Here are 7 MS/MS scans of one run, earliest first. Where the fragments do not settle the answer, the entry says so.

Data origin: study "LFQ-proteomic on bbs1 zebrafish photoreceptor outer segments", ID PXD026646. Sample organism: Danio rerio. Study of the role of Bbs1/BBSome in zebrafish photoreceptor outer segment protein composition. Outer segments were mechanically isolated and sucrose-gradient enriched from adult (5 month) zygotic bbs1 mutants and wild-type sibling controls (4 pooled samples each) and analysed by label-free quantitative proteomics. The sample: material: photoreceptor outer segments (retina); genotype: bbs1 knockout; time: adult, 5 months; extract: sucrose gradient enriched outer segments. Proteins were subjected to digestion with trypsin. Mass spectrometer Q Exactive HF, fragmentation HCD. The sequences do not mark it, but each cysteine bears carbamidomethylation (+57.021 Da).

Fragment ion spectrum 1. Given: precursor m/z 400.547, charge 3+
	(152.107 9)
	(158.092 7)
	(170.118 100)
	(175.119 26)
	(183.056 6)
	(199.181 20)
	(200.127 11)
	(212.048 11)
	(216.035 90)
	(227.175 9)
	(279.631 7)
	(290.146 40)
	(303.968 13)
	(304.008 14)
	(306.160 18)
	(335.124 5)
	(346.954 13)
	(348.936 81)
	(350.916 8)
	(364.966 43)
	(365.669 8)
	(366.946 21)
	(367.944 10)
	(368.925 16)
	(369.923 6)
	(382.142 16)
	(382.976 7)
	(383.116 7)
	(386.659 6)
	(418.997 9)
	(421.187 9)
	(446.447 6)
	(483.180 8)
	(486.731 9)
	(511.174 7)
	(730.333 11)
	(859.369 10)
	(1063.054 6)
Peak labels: {"y1 +R": 175.119, "y2 +M": 306.160, "y3 +D": 421.187, "y4++ +H": 279.631, "y6 +TA": 730.333, "y6++": 365.669, "y7 +E": 859.369, "y8++ +L": 486.731, "b2 +LL": 227.175, "y1-NH3": 158.092, "a2": 199.181}
Proposed sequence: LLLETAHDMR picked at isotope +1 99%
Formula: C51H87N15O16S | Explained intensity: 19% | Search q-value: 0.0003

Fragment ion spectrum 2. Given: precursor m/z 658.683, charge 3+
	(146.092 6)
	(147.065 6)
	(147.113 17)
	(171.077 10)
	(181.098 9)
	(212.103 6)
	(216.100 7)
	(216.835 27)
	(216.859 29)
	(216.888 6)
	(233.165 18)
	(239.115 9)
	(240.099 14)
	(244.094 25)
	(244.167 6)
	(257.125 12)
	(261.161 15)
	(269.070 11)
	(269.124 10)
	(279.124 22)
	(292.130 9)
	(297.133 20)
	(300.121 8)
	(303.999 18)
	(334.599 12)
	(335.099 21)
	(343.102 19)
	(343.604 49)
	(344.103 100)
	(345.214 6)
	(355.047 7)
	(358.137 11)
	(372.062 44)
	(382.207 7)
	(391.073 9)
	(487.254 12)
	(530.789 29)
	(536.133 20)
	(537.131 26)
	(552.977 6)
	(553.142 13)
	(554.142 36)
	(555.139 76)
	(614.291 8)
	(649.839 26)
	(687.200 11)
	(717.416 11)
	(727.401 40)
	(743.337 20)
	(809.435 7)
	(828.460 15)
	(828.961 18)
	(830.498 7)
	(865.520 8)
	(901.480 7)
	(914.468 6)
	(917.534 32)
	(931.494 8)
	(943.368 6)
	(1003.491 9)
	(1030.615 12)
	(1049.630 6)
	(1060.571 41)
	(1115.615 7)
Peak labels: {"y1 +K": 147.113, "y4 +PQD": 487.254, "y8": 901.480, "y15++": 828.460, "b2-H2O": 171.077, "b3-H2O": 300.121, "y15++ M+1": 828.961}
Proposed sequence: TSEPNGLILFTQGKPQDK picked at isotope +1 60%

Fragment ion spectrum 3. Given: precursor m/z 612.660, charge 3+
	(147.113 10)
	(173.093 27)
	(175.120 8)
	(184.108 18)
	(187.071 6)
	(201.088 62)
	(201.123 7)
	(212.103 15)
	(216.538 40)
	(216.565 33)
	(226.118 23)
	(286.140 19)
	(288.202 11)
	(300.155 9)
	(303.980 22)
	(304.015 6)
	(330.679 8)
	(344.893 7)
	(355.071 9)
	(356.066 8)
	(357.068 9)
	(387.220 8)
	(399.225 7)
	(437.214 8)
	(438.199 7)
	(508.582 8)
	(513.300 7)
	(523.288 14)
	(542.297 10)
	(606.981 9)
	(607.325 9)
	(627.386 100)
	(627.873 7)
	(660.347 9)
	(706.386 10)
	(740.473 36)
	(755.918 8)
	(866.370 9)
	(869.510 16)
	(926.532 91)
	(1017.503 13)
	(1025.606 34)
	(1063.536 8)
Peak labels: {"y1 +K": 147.113, "y5": 523.288, "y6 +H": 660.347, "y6++": 330.679, "y7++ +L": 387.220, "y9 +ED": 1017.503, "y15+++": 542.297, "b2 +QT(-h2o)": 212.103, "b4 +PQ": 437.214, "b6 +IG": 607.325, "b7 +V": 706.386, "b10 +IED": 1063.536, "a2": 184.108, "precursor-NH3+++": 606.981}
Proposed sequence: QT(-h2o)PQIGVIEDLHAAAYK 40%; else QTPQIGVIED(-h2o)LHAAAYK 15%; else QTPQIGVIE(-h2o)DLHAAAYK 5%

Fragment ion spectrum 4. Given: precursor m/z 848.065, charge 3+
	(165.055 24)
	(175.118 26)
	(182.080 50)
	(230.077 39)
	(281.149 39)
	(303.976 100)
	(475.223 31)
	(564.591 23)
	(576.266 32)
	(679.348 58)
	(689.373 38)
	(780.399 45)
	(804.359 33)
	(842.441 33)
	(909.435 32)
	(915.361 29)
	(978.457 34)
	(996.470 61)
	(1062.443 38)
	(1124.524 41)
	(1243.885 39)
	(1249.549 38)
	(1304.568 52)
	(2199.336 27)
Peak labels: {"y1 +R": 175.118, "y6": 679.348, "y7 +T": 780.399, "y8 +E": 909.435, "y9 +S": 996.470, "y10 +Q": 1124.524, "b8": 915.361, "b9 +F": 1062.443, "b11 +IE": 1304.568, "y9-H2O": 978.457}
Proposed sequence: TPQTQDDEFIEIQSETGTAFQR picked at isotope +1 90%
Formula: C108H165N29O42 | Explained intensity: 43% | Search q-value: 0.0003

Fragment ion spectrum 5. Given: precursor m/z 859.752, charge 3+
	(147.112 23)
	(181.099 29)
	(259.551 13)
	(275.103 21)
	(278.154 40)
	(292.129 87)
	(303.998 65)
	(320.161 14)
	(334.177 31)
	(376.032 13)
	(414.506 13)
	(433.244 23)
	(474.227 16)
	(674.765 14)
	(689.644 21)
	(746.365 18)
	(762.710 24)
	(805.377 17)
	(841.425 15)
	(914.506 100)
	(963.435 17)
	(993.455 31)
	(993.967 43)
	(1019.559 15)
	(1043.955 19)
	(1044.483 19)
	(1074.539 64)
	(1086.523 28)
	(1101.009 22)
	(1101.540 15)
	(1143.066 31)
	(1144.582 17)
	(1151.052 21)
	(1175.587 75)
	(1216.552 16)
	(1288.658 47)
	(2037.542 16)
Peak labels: {"y1 +K": 147.112, "y2 +M": 278.154, "y12++": 746.365, "y16++": 993.455, "y18++ +SV": 1086.523, "y19++ +L": 1143.066, "b2 +YQ": 292.129, "b17++": 1043.955, "b2-NH3": 275.103, "b4-H2O": 474.227}
Proposed sequence: YQLSVHELDESEENHYLLVMK picked at isotope +1 90%
Formula: C114H174N28O38S | Explained intensity: 29% | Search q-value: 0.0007

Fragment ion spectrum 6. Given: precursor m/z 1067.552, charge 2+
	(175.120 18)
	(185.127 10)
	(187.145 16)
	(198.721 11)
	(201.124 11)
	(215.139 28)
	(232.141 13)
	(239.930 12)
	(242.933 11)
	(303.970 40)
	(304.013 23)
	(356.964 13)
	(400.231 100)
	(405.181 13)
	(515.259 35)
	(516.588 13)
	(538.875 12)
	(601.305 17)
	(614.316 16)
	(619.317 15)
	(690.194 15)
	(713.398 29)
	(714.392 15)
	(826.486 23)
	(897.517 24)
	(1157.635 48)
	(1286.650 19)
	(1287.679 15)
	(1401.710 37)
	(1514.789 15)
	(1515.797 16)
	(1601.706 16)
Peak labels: {"y1 +R": 175.120, "y3 +PQ": 400.231, "y4 +D": 515.259, "y6 +VV": 713.398, "y7 +I": 826.486, "y8 +A": 897.517, "y10 +PY": 1157.635, "y12 +DE": 1401.710, "y13 +I": 1514.789, "b2 +TL": 215.139, "b6": 619.317, "b6-H2O": 601.305, "b7-H2O": 714.392, "a2": 187.145, "AI internal": 185.127, "IS internal": 201.124, "ISGM(ox) internal": 405.181, "y13 M+1": 1515.797}
Proposed sequence: TLISGM(ox)IDEPYAIVVDPQR picked at isotope +1 99%
Formula: C94H153N23O31S | Explained intensity: 67% | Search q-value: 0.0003

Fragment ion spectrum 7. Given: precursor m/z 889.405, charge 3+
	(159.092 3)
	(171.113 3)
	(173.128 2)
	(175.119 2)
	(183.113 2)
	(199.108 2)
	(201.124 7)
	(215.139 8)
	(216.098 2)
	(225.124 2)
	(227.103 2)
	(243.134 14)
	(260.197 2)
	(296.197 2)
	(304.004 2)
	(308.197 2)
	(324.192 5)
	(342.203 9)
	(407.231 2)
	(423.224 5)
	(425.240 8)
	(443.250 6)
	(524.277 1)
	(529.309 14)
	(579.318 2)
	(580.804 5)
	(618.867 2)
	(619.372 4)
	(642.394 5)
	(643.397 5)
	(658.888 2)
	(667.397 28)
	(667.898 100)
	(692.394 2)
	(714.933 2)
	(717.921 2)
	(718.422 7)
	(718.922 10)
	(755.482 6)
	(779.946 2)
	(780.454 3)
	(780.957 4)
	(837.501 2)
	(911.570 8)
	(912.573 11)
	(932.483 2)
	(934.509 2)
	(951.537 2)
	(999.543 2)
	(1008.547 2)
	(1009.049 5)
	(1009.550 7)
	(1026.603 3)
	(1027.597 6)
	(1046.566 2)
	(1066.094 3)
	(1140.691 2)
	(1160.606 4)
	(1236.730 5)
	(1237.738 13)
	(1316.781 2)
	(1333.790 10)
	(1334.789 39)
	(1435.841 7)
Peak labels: {"y2 +LK": 260.197, "y7": 934.509, "y9 +PE": 1160.606, "y9++": 580.804, "imm W": 159.092}
Proposed sequence: DGSWTGQESLSQDDPEM(ox)WDLLLK 35%